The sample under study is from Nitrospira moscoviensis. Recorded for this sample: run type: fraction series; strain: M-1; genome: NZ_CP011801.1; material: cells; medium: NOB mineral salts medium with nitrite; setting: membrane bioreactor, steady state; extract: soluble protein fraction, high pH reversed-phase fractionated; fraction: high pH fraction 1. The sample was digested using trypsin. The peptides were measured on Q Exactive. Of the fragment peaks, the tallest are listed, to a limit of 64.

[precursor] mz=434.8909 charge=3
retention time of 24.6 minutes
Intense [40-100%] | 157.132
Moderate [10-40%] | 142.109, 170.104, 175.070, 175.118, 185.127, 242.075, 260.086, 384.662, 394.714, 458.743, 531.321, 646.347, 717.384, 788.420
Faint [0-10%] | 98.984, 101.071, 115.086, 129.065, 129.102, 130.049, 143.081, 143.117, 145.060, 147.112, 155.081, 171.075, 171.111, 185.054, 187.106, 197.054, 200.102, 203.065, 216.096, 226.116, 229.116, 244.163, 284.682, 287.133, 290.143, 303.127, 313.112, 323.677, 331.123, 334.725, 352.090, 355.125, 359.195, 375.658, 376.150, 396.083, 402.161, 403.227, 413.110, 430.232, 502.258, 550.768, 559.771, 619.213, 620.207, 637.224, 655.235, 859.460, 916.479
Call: AIDSGAAADKLDR (confident, 99%)
Mods: none
Mass error: -5.1 ppm
Protein match: Anthranilate phosphoribosyltransferase (trpD, A0A0K2GCM4)
Location: 318-330
Measured neutral mass: 1301.651 Da
Fragment matches: [(101.071, "int GA-CO"), (115.086, "int AA-CO"), (129.065, "int GA"), (143.081, "int AA"), (145.060, "int SG"), (157.132, "a2+"), (175.070, "int DS-CO"), (175.118, "y1+"), (185.054, "int DS-H2O"), (185.127, "b2+"), (200.102, "int GAA"), (203.065, "int DS"), (216.096, "int SGA"), (229.116, "int ID"), (242.075, "int DSG-H2O"), (260.086, "int DSG"), (287.133, "int SGAA"), (290.143, "y2+"), (323.677, "y5++"), (331.123, "int DSGA"), (359.195, "y6++"), (394.714, "y7++"), (403.227, "y3+"), (430.232, "y8++"), (458.743, "y9++"), (502.258, "y10++"), (531.321, "y4+"), (550.768, "y11-H2O++"), (559.771, "y11++"), (646.347, "y5+"), (717.384, "y6+"), (788.420, "y7+"), (859.460, "y8+"), (916.479, "y9+")]